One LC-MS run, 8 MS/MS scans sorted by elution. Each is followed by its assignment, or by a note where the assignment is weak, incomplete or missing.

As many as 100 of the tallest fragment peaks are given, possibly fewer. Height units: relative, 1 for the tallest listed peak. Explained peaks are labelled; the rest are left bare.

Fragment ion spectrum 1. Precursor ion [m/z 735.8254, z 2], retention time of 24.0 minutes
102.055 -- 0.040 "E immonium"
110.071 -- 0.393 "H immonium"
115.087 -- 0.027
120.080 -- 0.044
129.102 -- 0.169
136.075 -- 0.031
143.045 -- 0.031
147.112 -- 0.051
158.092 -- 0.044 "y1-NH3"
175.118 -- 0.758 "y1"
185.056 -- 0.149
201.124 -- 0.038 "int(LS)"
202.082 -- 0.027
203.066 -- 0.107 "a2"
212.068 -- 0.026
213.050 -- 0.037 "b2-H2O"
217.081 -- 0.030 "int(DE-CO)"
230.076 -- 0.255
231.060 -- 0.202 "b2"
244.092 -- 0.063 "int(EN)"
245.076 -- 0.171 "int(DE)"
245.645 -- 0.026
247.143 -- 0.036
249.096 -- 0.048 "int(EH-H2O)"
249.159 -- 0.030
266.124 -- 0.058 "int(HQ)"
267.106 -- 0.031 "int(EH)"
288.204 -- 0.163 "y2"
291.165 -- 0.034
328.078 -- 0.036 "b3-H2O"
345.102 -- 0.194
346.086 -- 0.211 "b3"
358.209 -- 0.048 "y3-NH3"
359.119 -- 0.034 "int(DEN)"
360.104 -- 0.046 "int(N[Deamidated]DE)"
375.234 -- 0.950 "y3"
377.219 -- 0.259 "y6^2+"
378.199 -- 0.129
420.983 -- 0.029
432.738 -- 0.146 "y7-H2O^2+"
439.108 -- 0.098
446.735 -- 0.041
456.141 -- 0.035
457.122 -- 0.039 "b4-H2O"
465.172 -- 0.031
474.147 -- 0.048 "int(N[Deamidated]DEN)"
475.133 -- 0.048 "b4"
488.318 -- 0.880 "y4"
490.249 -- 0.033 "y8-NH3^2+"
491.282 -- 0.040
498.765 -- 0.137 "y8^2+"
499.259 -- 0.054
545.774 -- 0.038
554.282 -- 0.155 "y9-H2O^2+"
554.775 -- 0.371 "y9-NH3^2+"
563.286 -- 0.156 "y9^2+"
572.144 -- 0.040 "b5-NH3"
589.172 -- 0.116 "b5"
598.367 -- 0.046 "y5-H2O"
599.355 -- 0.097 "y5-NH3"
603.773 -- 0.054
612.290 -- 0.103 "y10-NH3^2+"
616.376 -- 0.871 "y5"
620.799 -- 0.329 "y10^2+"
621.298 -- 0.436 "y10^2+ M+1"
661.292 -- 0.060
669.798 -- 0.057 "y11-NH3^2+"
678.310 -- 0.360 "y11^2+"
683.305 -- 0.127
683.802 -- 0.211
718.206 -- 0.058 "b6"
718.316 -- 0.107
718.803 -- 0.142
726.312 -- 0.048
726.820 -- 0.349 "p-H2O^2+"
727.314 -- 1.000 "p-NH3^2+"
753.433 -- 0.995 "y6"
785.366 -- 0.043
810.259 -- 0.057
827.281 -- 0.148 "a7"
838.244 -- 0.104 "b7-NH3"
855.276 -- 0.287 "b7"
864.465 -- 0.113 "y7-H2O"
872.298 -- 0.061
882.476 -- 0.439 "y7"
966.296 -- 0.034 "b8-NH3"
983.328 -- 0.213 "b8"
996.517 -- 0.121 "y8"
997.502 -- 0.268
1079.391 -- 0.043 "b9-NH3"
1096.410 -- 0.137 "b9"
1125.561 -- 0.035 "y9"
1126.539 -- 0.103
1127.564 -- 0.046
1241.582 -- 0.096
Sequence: DN[Deamidated]DENEHQLSLR (0.70); or DNDEN[Deamidated]EHQLSLR (0.25)
Species: Homo sapiens

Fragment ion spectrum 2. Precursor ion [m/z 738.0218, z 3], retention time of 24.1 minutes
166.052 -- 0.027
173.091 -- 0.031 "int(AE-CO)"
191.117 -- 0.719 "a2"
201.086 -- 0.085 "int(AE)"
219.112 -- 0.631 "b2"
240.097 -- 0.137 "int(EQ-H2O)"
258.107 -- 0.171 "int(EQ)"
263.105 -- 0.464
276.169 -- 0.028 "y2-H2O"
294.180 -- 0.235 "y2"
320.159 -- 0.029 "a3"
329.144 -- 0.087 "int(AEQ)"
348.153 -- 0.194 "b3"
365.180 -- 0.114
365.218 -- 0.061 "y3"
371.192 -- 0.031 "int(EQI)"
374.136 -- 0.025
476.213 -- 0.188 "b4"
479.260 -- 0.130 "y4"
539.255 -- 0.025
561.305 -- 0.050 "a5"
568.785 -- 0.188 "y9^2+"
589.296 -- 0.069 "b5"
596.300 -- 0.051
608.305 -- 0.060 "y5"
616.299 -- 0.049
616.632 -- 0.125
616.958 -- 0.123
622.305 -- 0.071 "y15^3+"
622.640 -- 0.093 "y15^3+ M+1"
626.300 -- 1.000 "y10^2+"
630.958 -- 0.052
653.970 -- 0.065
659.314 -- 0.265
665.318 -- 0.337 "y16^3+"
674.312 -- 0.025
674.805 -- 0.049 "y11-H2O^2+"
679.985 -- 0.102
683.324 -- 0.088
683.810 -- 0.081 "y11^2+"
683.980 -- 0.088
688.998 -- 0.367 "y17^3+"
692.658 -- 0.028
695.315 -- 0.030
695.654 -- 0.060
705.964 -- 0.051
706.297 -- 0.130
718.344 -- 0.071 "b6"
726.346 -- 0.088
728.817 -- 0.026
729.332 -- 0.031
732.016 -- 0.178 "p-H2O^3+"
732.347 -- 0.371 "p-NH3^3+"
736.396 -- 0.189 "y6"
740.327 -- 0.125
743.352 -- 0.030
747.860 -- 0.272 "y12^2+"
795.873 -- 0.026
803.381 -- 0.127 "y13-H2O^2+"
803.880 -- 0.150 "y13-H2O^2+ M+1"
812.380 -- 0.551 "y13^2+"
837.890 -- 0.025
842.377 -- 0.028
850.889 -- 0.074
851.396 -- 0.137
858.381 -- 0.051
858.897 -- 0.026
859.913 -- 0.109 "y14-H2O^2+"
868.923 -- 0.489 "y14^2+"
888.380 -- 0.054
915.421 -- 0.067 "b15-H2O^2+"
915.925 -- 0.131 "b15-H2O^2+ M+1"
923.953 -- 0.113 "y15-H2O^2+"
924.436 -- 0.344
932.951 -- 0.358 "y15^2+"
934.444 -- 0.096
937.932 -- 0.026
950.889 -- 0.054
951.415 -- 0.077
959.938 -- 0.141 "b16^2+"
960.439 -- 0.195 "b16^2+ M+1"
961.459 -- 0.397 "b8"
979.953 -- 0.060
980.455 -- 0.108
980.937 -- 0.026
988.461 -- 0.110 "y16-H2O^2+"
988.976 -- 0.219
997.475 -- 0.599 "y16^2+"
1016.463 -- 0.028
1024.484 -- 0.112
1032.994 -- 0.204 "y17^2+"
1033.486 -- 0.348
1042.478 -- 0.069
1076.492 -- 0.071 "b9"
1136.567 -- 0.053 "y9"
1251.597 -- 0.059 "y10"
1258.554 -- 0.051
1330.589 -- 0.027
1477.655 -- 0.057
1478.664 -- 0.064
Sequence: FAEQIEKDDREDKENAFK (0.99)
Modified residues: none; Precursor error: -0.4 ppm; Intensity explained: 69%; Species: Homo sapiens

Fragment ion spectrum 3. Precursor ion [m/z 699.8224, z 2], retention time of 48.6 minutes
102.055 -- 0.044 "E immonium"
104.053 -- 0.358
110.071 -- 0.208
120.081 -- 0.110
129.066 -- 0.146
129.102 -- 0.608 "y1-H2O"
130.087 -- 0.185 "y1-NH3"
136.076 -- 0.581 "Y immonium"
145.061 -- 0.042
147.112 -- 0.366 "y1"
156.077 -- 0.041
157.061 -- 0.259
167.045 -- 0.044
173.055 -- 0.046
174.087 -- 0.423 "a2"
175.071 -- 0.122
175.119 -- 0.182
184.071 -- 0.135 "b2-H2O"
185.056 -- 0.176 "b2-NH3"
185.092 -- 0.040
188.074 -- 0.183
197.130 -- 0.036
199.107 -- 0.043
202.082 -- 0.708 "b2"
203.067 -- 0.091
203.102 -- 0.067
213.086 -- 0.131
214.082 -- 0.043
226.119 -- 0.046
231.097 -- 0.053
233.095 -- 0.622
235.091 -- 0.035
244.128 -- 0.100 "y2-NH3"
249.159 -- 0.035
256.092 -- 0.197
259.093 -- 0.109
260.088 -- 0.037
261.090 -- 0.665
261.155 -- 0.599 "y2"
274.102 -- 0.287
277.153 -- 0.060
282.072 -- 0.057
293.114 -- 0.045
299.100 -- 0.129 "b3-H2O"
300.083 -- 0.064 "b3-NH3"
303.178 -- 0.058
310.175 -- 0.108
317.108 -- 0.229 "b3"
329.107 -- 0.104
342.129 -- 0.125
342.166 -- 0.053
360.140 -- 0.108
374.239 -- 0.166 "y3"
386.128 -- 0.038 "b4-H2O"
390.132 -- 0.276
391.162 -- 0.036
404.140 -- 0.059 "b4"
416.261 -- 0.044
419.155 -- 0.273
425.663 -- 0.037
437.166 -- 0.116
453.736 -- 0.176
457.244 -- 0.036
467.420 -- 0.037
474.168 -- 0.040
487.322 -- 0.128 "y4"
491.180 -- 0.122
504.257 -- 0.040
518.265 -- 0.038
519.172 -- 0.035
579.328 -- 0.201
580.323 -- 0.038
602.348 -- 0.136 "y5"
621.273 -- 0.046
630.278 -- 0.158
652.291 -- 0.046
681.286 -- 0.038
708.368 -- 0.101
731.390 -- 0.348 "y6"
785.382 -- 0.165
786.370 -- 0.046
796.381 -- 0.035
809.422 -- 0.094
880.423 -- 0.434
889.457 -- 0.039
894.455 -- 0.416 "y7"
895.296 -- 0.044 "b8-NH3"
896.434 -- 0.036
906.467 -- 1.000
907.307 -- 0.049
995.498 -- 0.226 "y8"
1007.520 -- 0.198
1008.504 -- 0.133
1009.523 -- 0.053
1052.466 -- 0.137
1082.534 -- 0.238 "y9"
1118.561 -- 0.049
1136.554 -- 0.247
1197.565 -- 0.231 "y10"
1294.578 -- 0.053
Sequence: NSDSTYEDLINK (0.99)
Modified residues: none; Precursor error: -0.6 ppm; Intensity explained: 40%; Species: Homo sapiens

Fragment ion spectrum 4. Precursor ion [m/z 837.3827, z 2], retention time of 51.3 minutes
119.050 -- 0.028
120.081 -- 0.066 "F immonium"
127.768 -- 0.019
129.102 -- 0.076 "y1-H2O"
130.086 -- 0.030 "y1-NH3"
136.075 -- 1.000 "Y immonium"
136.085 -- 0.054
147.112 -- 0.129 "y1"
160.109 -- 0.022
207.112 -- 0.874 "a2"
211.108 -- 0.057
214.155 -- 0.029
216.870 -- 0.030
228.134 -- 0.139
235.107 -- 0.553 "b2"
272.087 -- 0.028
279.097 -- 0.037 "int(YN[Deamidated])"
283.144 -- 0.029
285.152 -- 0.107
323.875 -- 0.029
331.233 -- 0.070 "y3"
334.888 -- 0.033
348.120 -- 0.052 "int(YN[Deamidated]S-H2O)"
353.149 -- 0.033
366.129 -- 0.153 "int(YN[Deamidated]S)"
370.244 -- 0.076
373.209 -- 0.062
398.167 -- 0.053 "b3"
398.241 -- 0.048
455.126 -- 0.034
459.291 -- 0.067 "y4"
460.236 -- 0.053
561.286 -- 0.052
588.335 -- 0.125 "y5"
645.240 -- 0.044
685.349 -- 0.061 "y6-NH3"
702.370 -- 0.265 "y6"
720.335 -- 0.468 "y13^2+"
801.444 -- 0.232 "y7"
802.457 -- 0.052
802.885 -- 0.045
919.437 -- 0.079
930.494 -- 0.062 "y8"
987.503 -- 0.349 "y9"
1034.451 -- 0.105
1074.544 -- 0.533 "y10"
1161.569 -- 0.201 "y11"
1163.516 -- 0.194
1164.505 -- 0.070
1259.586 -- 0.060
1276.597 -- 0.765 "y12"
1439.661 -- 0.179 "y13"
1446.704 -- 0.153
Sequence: SFYN[Deamidated]SSGEVNEQALK (0.99)
Modified residues: deamidation on N4; Precursor error: -4.3 ppm; Intensity explained: 78%; Species: Homo sapiens

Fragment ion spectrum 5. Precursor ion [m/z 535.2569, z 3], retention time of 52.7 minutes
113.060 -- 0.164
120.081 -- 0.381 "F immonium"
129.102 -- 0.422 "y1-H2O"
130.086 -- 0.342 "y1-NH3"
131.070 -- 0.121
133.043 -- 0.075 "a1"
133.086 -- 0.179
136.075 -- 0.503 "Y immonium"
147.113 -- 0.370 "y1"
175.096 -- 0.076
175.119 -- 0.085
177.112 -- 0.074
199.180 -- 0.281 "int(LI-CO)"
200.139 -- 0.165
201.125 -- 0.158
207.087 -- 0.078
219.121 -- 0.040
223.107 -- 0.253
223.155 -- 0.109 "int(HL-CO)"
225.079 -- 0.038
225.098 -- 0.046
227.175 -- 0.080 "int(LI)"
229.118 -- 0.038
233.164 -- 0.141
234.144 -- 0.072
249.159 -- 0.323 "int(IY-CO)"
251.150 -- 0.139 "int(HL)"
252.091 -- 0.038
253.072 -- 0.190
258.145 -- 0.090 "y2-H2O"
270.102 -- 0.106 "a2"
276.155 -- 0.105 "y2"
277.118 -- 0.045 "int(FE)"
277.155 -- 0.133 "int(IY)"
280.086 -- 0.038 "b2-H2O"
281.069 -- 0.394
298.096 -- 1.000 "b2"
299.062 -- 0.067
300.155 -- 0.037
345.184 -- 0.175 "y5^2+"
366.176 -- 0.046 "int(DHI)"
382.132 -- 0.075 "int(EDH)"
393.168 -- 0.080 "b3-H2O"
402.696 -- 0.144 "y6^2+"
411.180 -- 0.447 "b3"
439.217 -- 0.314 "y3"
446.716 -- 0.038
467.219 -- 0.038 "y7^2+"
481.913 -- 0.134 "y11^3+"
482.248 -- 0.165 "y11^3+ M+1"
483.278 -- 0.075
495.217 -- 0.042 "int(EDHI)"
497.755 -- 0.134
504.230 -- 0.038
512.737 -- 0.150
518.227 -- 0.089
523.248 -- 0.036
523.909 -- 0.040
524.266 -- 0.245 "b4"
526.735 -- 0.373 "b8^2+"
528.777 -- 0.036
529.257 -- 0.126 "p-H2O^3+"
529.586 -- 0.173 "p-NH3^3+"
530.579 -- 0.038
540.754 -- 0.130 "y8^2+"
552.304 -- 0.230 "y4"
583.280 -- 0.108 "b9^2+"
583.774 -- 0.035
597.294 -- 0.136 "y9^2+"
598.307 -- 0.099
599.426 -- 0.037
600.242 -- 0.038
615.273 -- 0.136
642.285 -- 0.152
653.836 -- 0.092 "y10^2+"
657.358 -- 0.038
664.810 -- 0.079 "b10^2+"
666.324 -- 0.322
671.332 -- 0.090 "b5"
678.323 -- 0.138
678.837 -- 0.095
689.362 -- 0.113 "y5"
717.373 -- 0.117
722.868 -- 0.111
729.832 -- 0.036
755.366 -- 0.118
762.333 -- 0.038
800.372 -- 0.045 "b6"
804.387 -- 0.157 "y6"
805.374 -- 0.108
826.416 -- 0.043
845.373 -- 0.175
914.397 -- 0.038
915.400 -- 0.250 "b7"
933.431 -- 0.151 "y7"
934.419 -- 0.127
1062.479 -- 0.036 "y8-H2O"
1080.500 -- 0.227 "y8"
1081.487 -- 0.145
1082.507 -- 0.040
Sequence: C[Carbamidomethyl]HLIFEDHIYEK (0.99)
Modified residues: carbamidomethylation on C1; Precursor error: -0.7 ppm; Intensity explained: 63%; Species: Homo sapiens

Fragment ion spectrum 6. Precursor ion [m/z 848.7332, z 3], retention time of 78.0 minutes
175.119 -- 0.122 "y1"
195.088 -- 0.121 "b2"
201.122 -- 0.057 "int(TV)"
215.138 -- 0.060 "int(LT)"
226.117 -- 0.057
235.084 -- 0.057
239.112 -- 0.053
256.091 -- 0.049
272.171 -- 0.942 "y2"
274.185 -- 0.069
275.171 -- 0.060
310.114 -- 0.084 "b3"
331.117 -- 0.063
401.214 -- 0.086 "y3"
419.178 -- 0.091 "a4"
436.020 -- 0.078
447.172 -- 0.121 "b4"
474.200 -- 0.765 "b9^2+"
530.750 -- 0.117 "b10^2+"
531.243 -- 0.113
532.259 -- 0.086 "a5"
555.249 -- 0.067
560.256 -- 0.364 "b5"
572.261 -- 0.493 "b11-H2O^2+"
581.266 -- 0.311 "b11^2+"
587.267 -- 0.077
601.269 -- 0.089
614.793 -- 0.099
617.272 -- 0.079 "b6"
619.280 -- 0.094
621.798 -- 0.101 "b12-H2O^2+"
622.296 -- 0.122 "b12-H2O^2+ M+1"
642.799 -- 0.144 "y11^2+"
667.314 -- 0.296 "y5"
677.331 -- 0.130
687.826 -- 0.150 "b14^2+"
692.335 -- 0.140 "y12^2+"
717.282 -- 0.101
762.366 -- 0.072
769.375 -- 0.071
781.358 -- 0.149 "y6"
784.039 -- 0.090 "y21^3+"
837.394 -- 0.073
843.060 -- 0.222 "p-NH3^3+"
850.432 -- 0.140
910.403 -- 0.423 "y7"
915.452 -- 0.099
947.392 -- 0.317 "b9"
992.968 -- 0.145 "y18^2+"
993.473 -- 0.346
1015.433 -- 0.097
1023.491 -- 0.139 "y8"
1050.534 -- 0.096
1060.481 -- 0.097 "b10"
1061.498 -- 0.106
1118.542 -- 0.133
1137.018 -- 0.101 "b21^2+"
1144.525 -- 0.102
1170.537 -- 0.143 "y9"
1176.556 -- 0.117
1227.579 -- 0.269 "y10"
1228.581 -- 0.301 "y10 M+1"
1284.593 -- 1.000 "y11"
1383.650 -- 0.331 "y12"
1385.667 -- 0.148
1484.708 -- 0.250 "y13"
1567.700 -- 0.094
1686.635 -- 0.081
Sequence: GHDHLGTNDLTVGGFLENHEEPR (0.99)
Modified residues: none; Precursor error: -0.5 ppm; Intensity explained: 74%; Species: Homo sapiens

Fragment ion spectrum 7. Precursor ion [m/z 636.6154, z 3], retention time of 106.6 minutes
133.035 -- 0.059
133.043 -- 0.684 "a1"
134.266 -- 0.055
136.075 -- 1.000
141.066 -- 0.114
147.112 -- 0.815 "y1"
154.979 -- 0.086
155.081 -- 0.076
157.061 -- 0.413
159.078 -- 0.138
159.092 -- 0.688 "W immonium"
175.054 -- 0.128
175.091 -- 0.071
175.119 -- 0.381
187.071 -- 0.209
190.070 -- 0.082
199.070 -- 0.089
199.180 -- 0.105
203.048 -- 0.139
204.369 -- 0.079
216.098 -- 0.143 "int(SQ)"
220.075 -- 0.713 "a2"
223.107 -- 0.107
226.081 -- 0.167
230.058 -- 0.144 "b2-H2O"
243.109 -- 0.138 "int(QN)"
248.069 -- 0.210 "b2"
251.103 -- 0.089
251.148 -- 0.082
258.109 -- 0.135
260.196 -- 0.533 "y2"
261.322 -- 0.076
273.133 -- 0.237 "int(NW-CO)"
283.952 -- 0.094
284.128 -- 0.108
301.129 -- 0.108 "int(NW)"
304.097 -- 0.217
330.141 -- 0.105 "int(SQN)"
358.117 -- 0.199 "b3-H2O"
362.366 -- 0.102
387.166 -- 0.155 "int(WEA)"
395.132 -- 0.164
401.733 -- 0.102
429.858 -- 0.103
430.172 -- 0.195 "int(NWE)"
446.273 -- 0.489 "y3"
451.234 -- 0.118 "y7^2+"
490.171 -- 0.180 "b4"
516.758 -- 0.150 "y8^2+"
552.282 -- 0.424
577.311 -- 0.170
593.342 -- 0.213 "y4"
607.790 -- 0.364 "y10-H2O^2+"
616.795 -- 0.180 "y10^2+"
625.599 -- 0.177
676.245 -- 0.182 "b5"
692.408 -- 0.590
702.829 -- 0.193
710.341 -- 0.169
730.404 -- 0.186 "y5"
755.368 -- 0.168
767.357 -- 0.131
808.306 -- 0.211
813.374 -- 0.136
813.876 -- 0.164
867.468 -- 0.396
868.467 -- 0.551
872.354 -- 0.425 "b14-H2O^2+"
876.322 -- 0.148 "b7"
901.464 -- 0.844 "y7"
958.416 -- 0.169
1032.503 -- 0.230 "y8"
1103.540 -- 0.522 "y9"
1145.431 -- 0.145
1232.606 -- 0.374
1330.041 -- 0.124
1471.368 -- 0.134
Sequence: C[Carbamidomethyl]SQNWEAMGNHFWIK (0.99)
Modified residues: carbamidomethylation on C1; Precursor error: +0.0 ppm; Intensity explained: 50%; Species: Homo sapiens

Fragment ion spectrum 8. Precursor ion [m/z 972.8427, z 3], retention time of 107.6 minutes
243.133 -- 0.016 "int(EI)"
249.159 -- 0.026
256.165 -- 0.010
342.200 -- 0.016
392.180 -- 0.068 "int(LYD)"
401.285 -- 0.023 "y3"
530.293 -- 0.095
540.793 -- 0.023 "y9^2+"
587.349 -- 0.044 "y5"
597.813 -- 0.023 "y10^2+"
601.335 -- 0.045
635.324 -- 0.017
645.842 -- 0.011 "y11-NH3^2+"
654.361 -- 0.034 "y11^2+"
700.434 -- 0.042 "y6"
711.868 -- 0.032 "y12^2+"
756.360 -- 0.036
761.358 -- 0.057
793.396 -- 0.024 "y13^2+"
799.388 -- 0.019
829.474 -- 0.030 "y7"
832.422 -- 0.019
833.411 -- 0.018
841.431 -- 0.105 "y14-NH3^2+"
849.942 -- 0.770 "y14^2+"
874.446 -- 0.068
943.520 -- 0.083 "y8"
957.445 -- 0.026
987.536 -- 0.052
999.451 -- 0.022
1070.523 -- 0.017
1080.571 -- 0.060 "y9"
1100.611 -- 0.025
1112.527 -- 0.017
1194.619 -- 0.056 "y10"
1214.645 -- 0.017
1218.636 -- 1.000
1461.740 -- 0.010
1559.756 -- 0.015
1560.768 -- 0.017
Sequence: [Acetyl]-EKKNFPFERLYDLNHNEIGELIR (0.99)
Modified residues: acetylation on the N-terminus; Precursor error: +4.6 ppm; Intensity explained: 47%; Species: Homo sapiens

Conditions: Source organism: Homo sapiens. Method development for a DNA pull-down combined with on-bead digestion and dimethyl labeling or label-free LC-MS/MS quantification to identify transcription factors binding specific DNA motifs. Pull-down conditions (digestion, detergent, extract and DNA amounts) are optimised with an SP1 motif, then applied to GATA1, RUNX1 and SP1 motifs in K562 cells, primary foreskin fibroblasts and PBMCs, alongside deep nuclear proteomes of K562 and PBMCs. Sample details: strain: K562; treatment: none (nuclear proteome); extract: nuclear extract, FASP digest; method: label-free, SAX fractionation; fraction: SAX pH 4. Fragmentation method: HCD.